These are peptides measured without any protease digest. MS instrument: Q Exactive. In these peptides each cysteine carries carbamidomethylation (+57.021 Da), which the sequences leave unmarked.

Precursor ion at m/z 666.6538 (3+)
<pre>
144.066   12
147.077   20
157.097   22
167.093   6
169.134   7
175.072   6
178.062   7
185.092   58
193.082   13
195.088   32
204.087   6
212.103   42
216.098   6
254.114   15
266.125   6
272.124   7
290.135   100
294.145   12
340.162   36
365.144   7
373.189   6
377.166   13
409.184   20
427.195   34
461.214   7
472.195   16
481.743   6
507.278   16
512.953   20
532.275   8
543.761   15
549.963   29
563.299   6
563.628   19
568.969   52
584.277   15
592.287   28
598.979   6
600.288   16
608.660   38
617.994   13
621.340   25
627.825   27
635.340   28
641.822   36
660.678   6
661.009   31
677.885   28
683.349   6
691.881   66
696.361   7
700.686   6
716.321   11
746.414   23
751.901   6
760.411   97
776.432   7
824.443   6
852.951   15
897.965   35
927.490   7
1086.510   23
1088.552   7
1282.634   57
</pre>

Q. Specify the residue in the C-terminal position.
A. Serine (S)

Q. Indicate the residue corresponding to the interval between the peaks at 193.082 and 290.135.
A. The gap equals 97.053 and corresponds to proline (P), which has a residue mass of 97.053.

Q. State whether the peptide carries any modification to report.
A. None.

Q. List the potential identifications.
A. GHGGYKPFQNPVPNQSPSS
Est. probability: 99%

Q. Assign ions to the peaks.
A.
* 290.135 = y3
* 1282.634 = b12
* 641.822 = b12(2+)
* 340.162 = int. QNP
* 427.195 = int. PNQS
* 195.088 = b2
* 592.287 = b11(2+)
* 1086.510 = b10
* 600.288 = b6
* 472.195 = b5
* 543.761 = b10(2+)
* 193.082 = y2
* 377.166 = y4
* 716.321 = y7
* 272.124 = y3-H2O
* 175.072 = y2-H2O
* 167.093 = a2
* 373.189 = int. PFQ
* 683.349 = int. PFQNPV

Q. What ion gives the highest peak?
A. The peak at m/z 290.135 comes from y3, that is, the last 3 residues (PSS), charge 1+.

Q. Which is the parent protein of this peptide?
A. Interleukin-4 receptor subunit alpha (Il4r, P16382, Mus musculus), residues 627 to 645.